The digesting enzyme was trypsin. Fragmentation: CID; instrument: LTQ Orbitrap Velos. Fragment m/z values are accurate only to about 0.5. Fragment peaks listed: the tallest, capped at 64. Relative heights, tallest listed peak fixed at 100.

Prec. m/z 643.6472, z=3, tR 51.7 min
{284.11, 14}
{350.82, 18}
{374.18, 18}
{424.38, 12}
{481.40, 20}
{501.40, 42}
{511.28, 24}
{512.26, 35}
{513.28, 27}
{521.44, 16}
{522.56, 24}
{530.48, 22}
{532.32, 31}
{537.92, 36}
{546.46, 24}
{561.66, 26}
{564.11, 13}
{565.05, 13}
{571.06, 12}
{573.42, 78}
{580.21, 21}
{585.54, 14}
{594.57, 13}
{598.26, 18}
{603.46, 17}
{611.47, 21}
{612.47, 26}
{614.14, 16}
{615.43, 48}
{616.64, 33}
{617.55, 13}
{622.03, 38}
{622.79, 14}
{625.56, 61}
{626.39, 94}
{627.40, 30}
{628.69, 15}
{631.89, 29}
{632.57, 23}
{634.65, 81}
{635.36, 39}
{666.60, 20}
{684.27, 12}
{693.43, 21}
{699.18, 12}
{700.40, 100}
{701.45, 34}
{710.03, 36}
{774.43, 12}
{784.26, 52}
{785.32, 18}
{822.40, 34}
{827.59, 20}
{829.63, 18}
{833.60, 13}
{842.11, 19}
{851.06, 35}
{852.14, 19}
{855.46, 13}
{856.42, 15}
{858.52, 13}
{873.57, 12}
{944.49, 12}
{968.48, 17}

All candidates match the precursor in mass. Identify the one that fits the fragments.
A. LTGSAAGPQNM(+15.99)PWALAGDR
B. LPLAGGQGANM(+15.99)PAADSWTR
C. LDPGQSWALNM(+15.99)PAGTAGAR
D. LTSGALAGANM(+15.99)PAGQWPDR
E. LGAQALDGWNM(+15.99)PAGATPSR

Best fit: C
b and y ions with a match: 3 for A, 0 for B, 17 for C, 8 for D and 0 for E.

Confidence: 99%
Peaks accounted for: y8²⁺ (350.82) | y4 (374.18) | y9²⁺ (424.38) | y10²⁺ (481.40) | b5 (511.28) | y6 (532.32) | y11²⁺ (537.92) | y12²⁺ (573.42) | b6-H2O (580.21) | b6 (598.26) | y7 (603.46) | b11²⁺ (615.43) | y13²⁺ (666.60) | y8 (700.40) | y8 iso1 (701.45) | y14²⁺ (710.03) | b7 (784.26) | b7 iso1 (785.32) | y17²⁺ (851.06) | b8 (855.46) | b9 (968.48)